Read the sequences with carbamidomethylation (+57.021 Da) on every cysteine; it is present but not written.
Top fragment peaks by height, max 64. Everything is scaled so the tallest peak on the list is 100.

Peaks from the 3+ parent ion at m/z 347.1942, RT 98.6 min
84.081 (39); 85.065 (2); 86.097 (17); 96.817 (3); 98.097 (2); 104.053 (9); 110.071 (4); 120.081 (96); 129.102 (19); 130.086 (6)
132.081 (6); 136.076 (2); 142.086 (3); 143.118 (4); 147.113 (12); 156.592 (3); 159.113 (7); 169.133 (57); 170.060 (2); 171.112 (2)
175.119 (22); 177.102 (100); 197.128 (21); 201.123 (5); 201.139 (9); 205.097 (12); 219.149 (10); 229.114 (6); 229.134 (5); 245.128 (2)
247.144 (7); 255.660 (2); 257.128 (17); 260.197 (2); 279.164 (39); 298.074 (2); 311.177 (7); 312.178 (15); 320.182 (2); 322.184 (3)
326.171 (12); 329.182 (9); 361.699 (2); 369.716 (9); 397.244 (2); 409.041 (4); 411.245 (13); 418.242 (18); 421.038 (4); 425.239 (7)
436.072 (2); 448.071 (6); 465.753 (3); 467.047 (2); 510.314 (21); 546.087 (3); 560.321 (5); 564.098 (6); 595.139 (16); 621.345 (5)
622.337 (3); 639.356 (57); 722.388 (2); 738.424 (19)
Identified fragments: 175.119: y1; 312.178: y2; 156.592: y2²⁺; 411.245: y3; 510.314: y4; 255.660: y4²⁺; 639.356: y5; 320.182: y5²⁺; 738.424: y6; 369.716: y6²⁺; 418.242: y7²⁺; 279.164: y7³⁺; 205.097: b2; 247.144: y4-NH3²⁺; 621.345: y5-H2O; 311.177: y5-H2O²⁺; 177.102: a2; 169.133: PV-CO internal; 197.128: PV internal; 245.128: FP internal; 326.171: PVE internal; 425.239: PVEV internal; 110.071: imm H; 120.081: imm F
Peptide candidates:
1) GFPVEVVHR (99%)
PTMs: none; Formula: C48H74N14O12; Error: -0.3 ppm; Matched intensity: 68%; Bond coverage: 7 of 8

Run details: Protease used: trypsin. Fragment spectra were generated by HCD and measured on Q Exactive.